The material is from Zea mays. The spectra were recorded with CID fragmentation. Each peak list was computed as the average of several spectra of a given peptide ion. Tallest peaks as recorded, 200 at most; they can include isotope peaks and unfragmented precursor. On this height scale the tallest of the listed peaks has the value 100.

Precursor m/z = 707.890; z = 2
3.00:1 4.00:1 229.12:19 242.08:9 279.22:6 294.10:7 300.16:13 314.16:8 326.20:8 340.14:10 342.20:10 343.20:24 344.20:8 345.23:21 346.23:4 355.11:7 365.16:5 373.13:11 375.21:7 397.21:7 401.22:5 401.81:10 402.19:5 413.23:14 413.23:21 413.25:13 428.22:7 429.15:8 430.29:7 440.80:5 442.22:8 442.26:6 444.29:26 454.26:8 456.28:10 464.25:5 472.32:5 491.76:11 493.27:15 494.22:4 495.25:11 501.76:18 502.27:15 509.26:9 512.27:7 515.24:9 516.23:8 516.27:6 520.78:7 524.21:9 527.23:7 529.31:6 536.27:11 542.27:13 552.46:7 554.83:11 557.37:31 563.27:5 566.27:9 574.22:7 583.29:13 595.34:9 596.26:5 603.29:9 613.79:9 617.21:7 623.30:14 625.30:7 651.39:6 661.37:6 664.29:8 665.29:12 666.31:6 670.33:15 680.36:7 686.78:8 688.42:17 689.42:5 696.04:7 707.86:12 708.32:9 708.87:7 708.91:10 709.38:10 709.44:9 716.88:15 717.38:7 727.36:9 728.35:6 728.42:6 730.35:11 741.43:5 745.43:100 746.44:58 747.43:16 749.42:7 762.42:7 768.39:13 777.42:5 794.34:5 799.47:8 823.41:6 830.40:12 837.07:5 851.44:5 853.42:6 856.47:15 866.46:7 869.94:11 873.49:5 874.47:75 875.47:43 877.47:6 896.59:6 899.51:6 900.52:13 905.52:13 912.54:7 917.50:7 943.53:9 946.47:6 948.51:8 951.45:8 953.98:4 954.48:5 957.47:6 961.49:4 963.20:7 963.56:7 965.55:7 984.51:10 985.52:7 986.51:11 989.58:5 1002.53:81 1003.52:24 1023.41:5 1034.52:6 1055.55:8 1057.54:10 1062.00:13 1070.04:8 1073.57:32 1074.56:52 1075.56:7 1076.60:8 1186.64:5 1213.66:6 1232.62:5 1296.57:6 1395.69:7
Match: DLLAQEGMIVLGR, 99%
Modifications: none
Elemental formula: C61H107N17O19S
Matched intensity: 42%
Peak identities: y(3)+ at 345.23 | y(4)+ at 444.29 | y(5)+ at 557.37 | y(6)+ at 688.42 | y(7)+ at 745.43 | y(8)+ at 874.47 | y(9)+ at 1002.53 | y(9)++ at 501.76 | y(10)+ at 1073.57 | y(11)+ at 1186.64 | b(2)+ at 229.12 | b(3)+ at 342.20 | b(4)+ at 413.23 | b(6)+ at 670.33 | b(7)+ at 727.36 | y(7)-NH3+ at 728.42 | y(8)-H2O+ at 856.47 | y(9)-H2O+ at 984.51 | y(9)-NH3++ at 493.27 | y(10)-H2O+ at 1055.55 | b(9)-NH3+ at 954.48 | MIV internal at 344.20 | GMIV internal at 401.22 | LAQE internal at 442.22 | y(3)+ 13C at 346.23 | y(6)+ 13C at 689.42 | y(7)+ 13C at 746.44 | y(7)+ 13C2 at 747.43 | y(8)+ 13C at 875.47 | y(9)-H2O+ 13C at 985.52 | y(9)+ 13C at 1003.52